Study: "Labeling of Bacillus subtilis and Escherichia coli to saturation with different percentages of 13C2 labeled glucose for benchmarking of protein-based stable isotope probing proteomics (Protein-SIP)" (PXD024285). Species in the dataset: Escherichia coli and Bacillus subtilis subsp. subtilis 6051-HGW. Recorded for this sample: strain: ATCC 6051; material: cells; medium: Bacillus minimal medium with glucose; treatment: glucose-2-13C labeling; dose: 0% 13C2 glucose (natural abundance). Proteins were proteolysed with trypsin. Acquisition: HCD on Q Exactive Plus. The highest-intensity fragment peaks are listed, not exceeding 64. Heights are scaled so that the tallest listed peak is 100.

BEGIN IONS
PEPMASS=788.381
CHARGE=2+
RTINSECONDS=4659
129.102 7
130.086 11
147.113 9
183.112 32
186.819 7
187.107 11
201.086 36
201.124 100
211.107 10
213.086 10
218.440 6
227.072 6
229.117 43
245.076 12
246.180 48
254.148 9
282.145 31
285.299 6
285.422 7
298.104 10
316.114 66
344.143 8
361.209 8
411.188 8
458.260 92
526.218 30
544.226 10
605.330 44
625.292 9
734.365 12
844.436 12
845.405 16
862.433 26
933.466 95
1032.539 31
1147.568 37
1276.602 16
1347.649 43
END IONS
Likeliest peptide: EVAEDVAQEFPDVK [high]
Modified residues: none
Calculated monoisotopic mass: 1574.7464 Da
Matched intensity: 90%
Bonds covered: 12 of 13
Species: Bacillus subtilis
Measured neutral mass: 1574.747 Da
What each peak is: 147.113 (y1+), 246.180 (y2+), 361.209 (y3+), 458.260 (y4+), 605.330 (y5+), 734.365 (y6+), 862.433 (y7+), 933.466 (y8+), 1032.539 (y9+), 1147.568 (y10+), 1276.602 (y11+), 1347.649 (y12+), 229.117 (b2+), 544.226 (b5+), 129.102 (y1-H2O+), 130.086 (y1-NH3+), 845.405 (y7-NH3+), 211.107 (b2-H2O+), 282.145 (b3-H2O+), 411.188 (b4-H2O+), 526.218 (b5-H2O+), 625.292 (b6-H2O+), 201.124 (a2+), 201.086 (int AE), 213.086 (int PD), 245.076 (int ED), 298.104 (int AED-H2O), 316.114 (int AED), 344.143 (int EDV)